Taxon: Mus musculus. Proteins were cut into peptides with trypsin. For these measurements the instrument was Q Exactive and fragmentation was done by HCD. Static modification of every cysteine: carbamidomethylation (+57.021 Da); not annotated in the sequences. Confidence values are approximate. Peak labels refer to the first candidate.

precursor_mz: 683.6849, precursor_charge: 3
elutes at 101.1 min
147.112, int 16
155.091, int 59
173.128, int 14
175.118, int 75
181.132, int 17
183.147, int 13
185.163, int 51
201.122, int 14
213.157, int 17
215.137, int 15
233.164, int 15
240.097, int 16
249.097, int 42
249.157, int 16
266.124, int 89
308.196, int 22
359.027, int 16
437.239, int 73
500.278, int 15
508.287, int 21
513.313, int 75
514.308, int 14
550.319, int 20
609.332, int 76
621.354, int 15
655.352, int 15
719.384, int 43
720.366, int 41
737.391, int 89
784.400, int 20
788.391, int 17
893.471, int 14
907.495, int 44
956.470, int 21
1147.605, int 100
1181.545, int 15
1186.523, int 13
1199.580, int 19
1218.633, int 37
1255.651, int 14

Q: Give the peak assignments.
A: 175.118 = y1 +R | 508.287 = y4 +GYL | 609.332 = y5 +T | 737.391 = y6 +Q | 907.495 = y8 +GI | 655.352 = b5 | 784.400 = b6 +E | 719.384 = y6-H2O | 720.366 = y6-NH3 | 1181.545 = b10-H2O | 249.157 = a2

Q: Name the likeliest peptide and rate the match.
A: LYHQLEQETGIQTGYLR
Match confidence: very high

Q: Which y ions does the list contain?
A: y1, y4, y5, y6 and y8.